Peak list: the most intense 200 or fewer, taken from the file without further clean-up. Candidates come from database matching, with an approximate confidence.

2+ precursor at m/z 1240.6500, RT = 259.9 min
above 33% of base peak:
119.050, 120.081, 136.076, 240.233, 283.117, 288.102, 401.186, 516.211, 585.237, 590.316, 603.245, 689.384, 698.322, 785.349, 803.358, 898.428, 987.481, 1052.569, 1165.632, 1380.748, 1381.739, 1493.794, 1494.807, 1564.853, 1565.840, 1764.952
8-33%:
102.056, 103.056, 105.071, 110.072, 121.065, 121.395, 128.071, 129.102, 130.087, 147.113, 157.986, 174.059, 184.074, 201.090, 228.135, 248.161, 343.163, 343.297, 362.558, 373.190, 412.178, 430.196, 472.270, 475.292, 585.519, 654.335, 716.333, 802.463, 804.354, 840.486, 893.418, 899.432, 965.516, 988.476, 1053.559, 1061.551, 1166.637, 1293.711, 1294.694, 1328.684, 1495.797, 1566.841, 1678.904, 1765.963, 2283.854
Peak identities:
147.11 → y1
248.16 → y2
475.29 → y4
590.32 → y5
689.38 → y6
802.46 → y7
965.52 → y8
1052.57 → y9
1165.63 → y10
1293.71 → y11
1380.75 → y12
1493.79 → y13
1564.85 → y14
1764.95 → y16
174.06 → b1
288.10 → b2
401.19 → b3
516.21 → b4
603.25 → b5
716.33 → b6
803.36 → b7
987.48 → b9
129.10 → y1-H2O
130.09 → y1-NH3
585.24 → b5-H2O
698.32 → b6-H2O
785.35 → b7-H2O
898.43 → b8-H2O
373.19 → a3
228.14 → int. NL
343.16 → int. NLD
430.20 → int. NLDS
136.08 → imm(Y)
804.35 → b7 isotope
899.43 → b8-H2O isotope
988.48 → b9 isotope
1166.64 → y10 isotope
1494.81 → y13 isotope
1765.96 → y16 isotope
Likeliest peptide: (ac)-MNLDSLSLALSQISYLVDNLTK
Conf.: 99%
PTMs: acetylation on the N-terminus
Share of listed intensity explained: 69%
Protein: CCR4-NOT transcription complex subunit 1 (CNOT1, A5YKK6)
Neutral mass: 2479.285 Da
Order taken from the database: N19-L20

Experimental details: Sample: Homo sapiens. Sample conditions: material: cells; extract: HLA class I bound peptides (immunoprecipitation); fraction: SCX fraction 3. Fragmentation was carried out by HCD.